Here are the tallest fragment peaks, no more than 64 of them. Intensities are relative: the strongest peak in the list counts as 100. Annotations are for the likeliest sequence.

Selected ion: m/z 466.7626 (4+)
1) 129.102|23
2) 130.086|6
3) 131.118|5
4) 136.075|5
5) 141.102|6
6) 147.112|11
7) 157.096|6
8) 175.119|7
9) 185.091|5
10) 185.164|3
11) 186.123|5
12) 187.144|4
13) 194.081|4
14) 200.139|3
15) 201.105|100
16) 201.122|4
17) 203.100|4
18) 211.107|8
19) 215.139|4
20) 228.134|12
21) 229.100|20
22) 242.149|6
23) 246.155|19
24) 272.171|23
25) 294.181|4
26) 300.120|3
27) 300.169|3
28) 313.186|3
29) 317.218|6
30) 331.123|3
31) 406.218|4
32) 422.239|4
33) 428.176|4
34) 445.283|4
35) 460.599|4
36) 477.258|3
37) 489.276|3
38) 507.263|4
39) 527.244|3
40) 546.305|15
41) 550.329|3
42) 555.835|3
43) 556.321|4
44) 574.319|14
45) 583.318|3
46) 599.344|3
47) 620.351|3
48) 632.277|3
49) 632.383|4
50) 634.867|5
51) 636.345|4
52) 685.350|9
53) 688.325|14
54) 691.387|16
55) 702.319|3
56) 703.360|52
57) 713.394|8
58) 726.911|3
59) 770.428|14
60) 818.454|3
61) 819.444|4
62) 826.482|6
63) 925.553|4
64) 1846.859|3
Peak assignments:
mz,ion
147.112,y1 +K
294.181,y2 +F
422.239,y3 +Q
550.329,y4 +K
713.394,y5 +Y
826.482,y6 +I
925.553,y7 +V
555.835,y9 2+ +GK
726.911,y12 2+ +DQV
770.428,y13 2+ +S
546.305,y14 3+ +P
228.134,b2 +VQ
527.244,b5 +PSD
129.102,y1-H2O
130.086,y1-NH3
211.107,b2-NH3
200.139,a2
300.120,internal PSD
331.123,internal SDQ
428.176,internal QPSD
136.075,imm(Y)
Assignment: VQPSDQVGKVIYKQFK - 0.99
Mods: none
Calculated monoisotopic mass: 1863.0254 Da
Precursor mass error: -2.2 ppm
Share of listed intensity explained: 26%
Protein: Cystathionine beta-synthase (CBS, P35520)
Residues: 473-488
Organism: Homo sapiens
Observed mass: 1863.021 Da

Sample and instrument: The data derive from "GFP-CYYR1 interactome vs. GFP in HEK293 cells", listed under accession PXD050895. organism=Homo sapiens. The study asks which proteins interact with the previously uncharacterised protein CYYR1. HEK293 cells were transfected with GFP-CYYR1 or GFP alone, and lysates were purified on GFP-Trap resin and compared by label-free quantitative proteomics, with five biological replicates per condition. The sample: strain: HEK293; material: cell lysate; extract: GFP-Trap affinity pull-down. Cleavage enzyme: trypsin. Run on Q Exactive HF-X, fragmented with HCD.